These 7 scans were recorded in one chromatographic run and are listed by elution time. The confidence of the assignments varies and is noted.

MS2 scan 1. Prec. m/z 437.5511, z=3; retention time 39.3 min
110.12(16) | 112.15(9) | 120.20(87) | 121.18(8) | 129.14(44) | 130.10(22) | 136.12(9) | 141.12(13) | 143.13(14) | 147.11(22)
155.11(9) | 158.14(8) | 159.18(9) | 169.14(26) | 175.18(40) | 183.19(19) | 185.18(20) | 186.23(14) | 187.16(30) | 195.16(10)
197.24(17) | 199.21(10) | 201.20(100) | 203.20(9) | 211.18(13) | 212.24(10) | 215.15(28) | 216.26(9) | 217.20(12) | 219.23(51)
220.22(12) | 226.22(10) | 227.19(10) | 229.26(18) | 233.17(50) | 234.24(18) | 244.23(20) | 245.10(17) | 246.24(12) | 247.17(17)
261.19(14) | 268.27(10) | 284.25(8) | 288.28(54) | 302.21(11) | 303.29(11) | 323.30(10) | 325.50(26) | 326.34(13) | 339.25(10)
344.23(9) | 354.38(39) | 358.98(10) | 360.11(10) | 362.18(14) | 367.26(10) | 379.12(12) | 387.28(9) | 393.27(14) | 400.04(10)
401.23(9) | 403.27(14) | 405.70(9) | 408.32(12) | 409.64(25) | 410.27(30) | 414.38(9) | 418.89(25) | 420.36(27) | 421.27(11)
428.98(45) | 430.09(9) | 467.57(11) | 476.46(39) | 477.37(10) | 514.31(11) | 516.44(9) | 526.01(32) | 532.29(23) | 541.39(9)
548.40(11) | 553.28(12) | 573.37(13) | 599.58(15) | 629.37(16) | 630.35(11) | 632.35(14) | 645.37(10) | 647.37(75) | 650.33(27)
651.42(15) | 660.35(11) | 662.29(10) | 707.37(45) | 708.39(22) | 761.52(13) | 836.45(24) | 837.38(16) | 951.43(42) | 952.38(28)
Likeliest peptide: IFVDEGPSM[+31.9898]KR - probable
Modified residues: dioxidation on M9
Peaks accounted for: 120.20 [Imm-F], 158.14 [y1-NH3], 175.18 [y1], 233.17 [a2], 261.19 [b2], 354.38 [y6(2+)], 418.89 [y7(2+)], 476.46 [y8(2+)], 526.01 [y9(2+)], 553.28 [y4], 599.58 [y10(2+)], 650.33 [y5], 651.42 [y5 13C], 707.37 [y6], 708.39 [y6 13C], 836.45 [y7], 837.38 [y7 13C], 951.43 [y8], 952.38 [y8 13C]

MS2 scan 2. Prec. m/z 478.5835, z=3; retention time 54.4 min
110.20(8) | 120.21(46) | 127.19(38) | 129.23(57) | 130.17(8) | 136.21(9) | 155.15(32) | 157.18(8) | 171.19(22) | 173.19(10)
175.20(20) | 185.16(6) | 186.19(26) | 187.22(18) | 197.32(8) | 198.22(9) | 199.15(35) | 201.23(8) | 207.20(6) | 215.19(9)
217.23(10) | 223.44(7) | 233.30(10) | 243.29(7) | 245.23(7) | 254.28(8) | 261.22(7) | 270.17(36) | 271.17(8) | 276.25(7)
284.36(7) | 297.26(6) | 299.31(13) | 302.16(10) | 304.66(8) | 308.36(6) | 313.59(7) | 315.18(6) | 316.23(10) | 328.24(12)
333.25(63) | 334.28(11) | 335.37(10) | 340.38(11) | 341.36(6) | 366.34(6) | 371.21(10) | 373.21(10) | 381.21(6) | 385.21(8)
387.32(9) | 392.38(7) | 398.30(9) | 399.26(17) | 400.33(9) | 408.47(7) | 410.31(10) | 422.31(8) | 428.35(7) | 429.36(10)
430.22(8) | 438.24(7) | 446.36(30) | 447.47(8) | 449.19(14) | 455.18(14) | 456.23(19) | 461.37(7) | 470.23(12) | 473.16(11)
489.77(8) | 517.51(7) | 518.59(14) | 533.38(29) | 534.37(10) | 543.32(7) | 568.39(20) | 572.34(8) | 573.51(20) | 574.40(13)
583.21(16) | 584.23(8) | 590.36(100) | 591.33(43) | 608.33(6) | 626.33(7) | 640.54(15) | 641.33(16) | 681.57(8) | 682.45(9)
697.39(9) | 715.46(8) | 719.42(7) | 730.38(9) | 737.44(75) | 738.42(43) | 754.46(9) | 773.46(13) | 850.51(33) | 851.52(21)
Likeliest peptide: [+26.0157]-AGDEGKLFGSIGTR - probable
Modified residues: an acetaldehyde adduct on the N-terminus
Peaks accounted for: 120.21 [Imm-F], 127.19 [a2], 155.15 [b2], 157.18 [y1-H2O], 175.20 [y1], 270.17 [b3], 276.25 [y2], 316.23 [y3-NH3], 333.25 [y3], 371.21 [a4], 381.21 [b4-H2O], 399.26 [b4], 428.35 [y4-H2O], 438.24 [b5-H2O], 446.36 [y4], 447.47 [y4 13C], 456.23 [b5], 489.77 [y9(2+)], 518.59 [y10(2+)], 533.38 [y5], 534.37 [y5 13C], 572.34 [y6-H2O], 590.36 [y6], 591.33 [y6 13C], 640.54 [y12(2+)], 697.39 [b7], 719.42 [y7-H2O], 737.44 [y7], 738.42 [y7 13C], 850.51 [y8], 851.52 [y8 13C]

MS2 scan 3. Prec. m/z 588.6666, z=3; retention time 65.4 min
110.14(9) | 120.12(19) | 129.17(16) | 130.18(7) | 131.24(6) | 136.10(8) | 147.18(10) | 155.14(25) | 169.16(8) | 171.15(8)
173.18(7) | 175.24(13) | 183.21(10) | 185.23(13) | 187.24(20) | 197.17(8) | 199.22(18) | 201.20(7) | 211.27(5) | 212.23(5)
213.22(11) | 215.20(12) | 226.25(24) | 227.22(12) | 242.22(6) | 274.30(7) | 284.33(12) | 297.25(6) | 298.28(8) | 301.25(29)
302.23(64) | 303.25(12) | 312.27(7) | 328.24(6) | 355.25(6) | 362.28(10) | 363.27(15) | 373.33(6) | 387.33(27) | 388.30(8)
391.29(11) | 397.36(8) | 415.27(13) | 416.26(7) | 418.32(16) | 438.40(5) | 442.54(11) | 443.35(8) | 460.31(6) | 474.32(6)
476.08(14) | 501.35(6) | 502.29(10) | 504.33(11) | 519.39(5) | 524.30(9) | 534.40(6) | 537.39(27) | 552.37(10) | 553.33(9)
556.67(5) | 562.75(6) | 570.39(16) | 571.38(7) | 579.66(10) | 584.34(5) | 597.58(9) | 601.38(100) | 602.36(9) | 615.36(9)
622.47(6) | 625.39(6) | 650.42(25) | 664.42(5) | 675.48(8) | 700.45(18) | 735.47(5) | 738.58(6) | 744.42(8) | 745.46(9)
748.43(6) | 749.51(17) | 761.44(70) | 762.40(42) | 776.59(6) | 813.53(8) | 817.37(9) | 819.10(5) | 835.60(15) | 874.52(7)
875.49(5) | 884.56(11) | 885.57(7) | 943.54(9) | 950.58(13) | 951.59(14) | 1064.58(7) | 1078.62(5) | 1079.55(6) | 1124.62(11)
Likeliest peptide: [+26.0157]-TSSIPKPDVIVPISER - probable
Modified residues: an acetaldehyde adduct on the N-terminus
Peaks accounted for: 175.24 [y1], 197.17 [b2-H2O], 215.20 [b2], 301.25 [y5(2+)], 302.23 [b3], 391.29 [y3], 415.27 [b4], 504.33 [y4], 584.34 [y5-NH3], 601.38 [y5], 602.36 [y5 13C], 675.48 [y12(2+)], 700.45 [y6], 813.53 [y7], 819.10 [y15(2+)], 951.59 [b9], 1064.58 [b10], 1124.62 [y10]

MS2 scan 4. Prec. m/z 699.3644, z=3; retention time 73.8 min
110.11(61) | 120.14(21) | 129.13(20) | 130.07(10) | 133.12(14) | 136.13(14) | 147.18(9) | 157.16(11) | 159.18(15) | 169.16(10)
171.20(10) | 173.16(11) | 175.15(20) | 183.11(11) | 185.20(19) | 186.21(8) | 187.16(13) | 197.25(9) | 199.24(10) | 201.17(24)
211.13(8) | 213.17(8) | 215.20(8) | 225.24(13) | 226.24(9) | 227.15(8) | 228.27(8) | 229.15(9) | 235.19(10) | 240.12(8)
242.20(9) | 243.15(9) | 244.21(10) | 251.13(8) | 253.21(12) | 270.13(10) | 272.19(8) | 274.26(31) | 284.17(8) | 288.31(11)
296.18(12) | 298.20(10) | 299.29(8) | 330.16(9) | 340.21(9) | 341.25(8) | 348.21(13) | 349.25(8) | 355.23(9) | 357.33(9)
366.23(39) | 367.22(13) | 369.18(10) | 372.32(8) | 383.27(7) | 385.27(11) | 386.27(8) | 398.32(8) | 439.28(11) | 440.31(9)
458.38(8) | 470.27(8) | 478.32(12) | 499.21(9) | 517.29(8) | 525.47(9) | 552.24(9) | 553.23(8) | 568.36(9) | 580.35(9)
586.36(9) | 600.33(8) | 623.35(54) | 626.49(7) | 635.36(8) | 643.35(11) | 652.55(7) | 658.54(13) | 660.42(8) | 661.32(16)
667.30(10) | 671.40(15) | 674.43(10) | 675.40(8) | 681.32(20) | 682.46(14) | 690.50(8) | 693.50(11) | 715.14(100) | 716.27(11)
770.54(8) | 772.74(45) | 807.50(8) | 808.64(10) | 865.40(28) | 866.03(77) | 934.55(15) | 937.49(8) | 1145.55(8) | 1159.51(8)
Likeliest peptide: DLHWDIRPSPAFGTVEVR as its M+1 isotope - confident
Modified residues: none
Peaks accounted for: 110.11 [Imm-H], 120.14 [Imm-F], 157.16 [y1-H2O], 159.18 [Imm-W], 175.15 [y1], 201.17 [a2], 211.13 [b2-H2O], 229.15 [b2], 274.26 [y2], 348.21 [b3-H2O], 366.23 [b3], 367.22 [b3 13C], 385.27 [y3-H2O], 517.29 [b8(2+)], 552.24 [b4], 580.35 [y11(2+)], 586.36 [y5-NH3], 623.35 [y16(3+)], 643.35 [y6-NH3], 658.54 [y12(2+)], 660.42 [y6], 667.30 [b5], 715.14 [y13(2+)], 772.74 [y14(2+)], 807.50 [y7], 865.40 [y15(2+)], 1159.51 [y11]

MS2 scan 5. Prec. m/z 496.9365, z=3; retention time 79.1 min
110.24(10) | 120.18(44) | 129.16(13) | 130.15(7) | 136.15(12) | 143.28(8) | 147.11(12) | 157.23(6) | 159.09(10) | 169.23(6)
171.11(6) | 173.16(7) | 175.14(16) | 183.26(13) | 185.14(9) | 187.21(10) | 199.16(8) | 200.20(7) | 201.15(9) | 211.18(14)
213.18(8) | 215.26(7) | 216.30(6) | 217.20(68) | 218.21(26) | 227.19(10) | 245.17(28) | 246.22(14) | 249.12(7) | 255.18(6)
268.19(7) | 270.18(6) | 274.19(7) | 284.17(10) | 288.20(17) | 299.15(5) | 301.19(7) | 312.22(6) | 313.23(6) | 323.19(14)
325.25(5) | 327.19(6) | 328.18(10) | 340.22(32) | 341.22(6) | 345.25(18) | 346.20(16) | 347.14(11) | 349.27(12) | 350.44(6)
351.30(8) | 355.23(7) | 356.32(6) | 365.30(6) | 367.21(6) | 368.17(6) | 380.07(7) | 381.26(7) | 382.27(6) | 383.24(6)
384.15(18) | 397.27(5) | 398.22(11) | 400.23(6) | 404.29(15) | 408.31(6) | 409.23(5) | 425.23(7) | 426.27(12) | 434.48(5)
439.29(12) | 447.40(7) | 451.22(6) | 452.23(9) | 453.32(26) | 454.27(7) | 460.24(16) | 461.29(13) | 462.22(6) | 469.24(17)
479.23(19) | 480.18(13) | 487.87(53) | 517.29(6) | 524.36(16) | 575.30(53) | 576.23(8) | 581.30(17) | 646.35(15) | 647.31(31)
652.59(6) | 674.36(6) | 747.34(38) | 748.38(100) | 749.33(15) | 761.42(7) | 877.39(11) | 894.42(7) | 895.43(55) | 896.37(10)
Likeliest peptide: [+26.0157]-IAELAGFSVPETTK - probable
Modified residues: an acetaldehyde adduct on the N-terminus
Peaks accounted for: 120.18 [Imm-F], 129.16 [y1-H2O], 147.11 [y1], 175.14 [y3(2+)], 183.26 [a2], 211.18 [b2], 288.20 [y5(2+)], 312.22 [a3], 340.22 [b3], 349.27 [y3], 381.26 [y7(2+)], 453.32 [b4], 454.27 [b4 13C], 460.24 [y4-H2O], 524.36 [b5], 575.30 [y5], 576.23 [y5 13C], 581.30 [b6], 674.36 [y6], 761.42 [y7]

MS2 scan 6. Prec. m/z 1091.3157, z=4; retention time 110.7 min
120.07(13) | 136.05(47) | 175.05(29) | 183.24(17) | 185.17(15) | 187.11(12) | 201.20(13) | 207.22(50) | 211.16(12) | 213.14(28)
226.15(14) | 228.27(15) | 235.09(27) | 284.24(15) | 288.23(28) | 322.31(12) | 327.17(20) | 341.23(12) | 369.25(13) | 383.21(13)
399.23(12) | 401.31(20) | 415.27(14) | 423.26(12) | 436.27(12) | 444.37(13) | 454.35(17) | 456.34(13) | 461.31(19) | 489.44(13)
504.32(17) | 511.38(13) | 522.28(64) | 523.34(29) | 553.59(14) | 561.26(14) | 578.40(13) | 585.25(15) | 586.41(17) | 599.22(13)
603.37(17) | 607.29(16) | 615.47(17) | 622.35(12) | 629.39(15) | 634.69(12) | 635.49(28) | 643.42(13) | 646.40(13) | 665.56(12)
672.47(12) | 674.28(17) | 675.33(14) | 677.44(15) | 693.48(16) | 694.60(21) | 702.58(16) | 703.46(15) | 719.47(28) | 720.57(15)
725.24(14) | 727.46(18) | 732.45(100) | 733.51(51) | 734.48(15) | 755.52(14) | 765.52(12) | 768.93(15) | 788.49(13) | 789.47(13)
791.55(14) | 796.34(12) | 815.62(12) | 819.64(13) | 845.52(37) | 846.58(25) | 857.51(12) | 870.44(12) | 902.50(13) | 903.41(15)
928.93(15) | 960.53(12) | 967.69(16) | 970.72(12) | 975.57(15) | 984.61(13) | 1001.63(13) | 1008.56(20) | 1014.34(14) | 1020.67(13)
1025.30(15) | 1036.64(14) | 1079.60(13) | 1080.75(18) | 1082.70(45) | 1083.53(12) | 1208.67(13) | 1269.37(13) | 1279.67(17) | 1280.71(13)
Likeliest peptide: AYSEALIAQHVTGTGVINPDLYNALVDNN[+0.9840]VEAYLPLPHLR - unlikely; alternatively AYSEALIAQHVTGTGVINPDLYNALVDN[+0.9840]NVEAYLPLPHLR - unlikely; alternatively AYSEALIAQHVTGTGVINPDLYN[+0.9840]ALVDNNVEAYLPLPHLR - unlikely
Peaks accounted for under the best match: 136.05 [Imm-Y], 175.05 [y1], 207.22 [a2], 235.09 [b2], 288.23 [y2], 504.32 [y4-H2O], 522.28 [y4], 523.34 [y4 13C], 607.29 [a6], 635.49 [y5], 732.45 [y6], 733.51 [y6 13C], 845.52 [y7], 846.58 [y7 13C], 1008.56 [y8], 1079.60 [y9], 1208.67 [y10], 1269.37 [y22(2+)]

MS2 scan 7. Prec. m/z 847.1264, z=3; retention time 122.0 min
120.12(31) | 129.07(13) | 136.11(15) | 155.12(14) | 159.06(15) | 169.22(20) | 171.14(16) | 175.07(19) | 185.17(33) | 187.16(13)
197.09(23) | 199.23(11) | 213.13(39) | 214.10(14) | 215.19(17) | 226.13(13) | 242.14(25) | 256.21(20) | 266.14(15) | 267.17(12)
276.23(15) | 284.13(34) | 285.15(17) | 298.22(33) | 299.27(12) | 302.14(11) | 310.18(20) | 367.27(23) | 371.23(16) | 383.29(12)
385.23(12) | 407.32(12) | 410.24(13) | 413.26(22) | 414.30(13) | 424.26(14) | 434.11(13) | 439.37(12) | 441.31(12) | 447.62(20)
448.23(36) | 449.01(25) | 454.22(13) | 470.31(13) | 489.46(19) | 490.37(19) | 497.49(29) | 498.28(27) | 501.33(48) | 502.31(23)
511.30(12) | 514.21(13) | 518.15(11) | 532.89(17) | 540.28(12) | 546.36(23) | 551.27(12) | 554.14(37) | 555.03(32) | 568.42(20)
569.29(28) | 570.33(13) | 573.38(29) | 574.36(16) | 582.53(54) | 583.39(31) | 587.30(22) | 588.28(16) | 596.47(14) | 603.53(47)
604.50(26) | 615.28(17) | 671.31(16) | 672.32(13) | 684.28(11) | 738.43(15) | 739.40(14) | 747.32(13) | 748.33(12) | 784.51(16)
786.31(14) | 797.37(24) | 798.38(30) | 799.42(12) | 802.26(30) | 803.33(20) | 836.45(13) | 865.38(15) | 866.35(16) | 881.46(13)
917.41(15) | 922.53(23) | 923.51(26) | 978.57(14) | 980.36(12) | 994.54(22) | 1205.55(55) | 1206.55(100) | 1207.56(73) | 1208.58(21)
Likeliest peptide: [+43.0058]-LQESSPLPVLGAVPWSFDLIATR - probable
Modified residues: carbamylation on the N-terminus
Peaks accounted for: 120.12 [Imm-F], 129.07 [a1], 159.06 [Imm-W], 175.07 [y1], 276.23 [y2], 501.33 [b4], 573.38 [y5], 582.53 [b11(2+)], 603.53 [y10(2+)], 798.38 [b7], 799.42 [b7 13C], 922.53 [y8], 994.54 [b9], 1205.55 [y10]

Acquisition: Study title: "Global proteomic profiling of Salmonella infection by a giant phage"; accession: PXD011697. Origin (species): Salmonella phage SPN3US. Conditions of this sample: material: cells; medium: M9CA medium with glucose. The protease used was trypsin. MS instrument: Orbitrap Fusion Lumos. Low-resolution MS/MS; allow 0.5 m/z on fragment masses.